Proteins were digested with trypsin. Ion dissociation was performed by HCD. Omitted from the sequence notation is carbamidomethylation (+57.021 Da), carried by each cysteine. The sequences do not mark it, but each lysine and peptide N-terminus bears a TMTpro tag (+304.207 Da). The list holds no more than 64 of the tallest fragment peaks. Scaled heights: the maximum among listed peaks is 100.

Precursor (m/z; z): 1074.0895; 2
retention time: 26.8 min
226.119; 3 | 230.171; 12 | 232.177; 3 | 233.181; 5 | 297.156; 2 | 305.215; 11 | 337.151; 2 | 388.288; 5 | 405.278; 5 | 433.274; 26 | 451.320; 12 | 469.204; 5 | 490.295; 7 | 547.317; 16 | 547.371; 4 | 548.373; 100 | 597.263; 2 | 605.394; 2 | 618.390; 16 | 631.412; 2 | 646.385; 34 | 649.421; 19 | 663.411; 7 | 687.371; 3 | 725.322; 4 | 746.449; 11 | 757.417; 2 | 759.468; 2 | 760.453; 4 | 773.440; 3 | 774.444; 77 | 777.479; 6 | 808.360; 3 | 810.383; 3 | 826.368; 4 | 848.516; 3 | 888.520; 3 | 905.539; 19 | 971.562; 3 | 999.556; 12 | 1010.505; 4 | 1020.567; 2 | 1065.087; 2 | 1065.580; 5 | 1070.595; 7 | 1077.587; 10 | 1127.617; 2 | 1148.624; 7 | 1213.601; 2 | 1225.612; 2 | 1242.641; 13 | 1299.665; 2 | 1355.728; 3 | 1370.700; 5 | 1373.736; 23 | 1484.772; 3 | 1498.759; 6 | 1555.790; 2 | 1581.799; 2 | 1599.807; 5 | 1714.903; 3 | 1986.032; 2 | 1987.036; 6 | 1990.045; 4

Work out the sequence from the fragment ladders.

For the precursor at m/z 1074.0895 in charge state 2+, the neutral mass is 2146.164 Da.

With water plus a proton (19.018) as the starting point, the y ladder from the C-terminus reads:
y1 451.320: +432.302 = K(+304.21)
y2 548.373: +97.053 = P
y3 649.421: +101.048 = T
y4 777.479: +128.058 = Q
y5 848.516: +71.037 = A
y6 905.539: +57.023 = G
y7 1020.567: +115.028 = D
y8 1077.587: +57.020 = G
y9 1148.624: +71.037 = A
y11 1373.736: +225.112 = possibly P + Q
y? 1714.903: +341.167 = residues not identified by this step
From the final y ion to the whole peptide (MH+): 432.27 = Q with the terminal +304.21

In the b series, reading runs from the N-terminus and begins at a proton (1.007):
b1 433.274: +432.267 = Q with the terminal +304.21
b2 490.295: +57.021 = G
b3 547.317: +57.022 = G
b4 646.385: +99.068 = V
b5 774.444: +128.059 = Q
b7 999.556: +225.112 = possibly P + Q
b8 1070.595: +71.039 = A
b9 1127.617: +57.022 = G
b10 1242.641: +115.024 = D
b11 1299.665: +57.024 = G
b12 1370.700: +71.035 = A
b13 1498.759: +128.059 = Q
b14 1599.807: +101.048 = T
Last b -> MH+ - H2O (whole peptide): 529.35 = possibly K(+304.21) + P

These steps get as far as QGGVQ(225.112 Da)AGDGAQTPK, leaving the gaps open.

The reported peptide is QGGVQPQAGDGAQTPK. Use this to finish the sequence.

PQ accounts for the 225.112 gap (calc. 225.111).
Its calculated mass is 2146.163 Da, and the precursor gives 2146.164.

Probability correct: 0.99
Fragment assignments: [(451.320, "y1"), (548.373, "y2"), (649.421, "y3"), (777.479, "y4"), (848.516, "y5"), (905.539, "y6"), (1020.567, "y7"), (1077.587, "y8"), (1148.624, "y9"), (1373.736, "y11"), (687.371, "y11^2"), (1714.903, "y15"), (433.274, "b1"), (490.295, "b2"), (547.317, "b3"), (646.385, "b4"), (774.444, "b5"), (999.556, "b7"), (1070.595, "b8"), (1127.617, "b9"), (1242.641, "b10"), (1299.665, "b11"), (1370.700, "b12"), (1498.759, "b13"), (1599.807, "b14"), (631.412, "y3-18"), (759.468, "y4-18"), (760.453, "y4-17"), (888.520, "y6-17"), (1355.728, "y11-18"), (1484.772, "y12-17"), (757.417, "b5-17"), (1225.612, "b10-17"), (1581.799, "b14-18"), (405.278, "a1"), (618.390, "a4"), (746.449, "a5"), (971.562, "a7"), (1065.087, "precursor-18^2"), (1065.580, "precursor-17^2"), (226.119, "internal-QP"), (297.156, "internal-PQA"), (469.204, "internal-PQAGD"), (305.215, "tag ion")]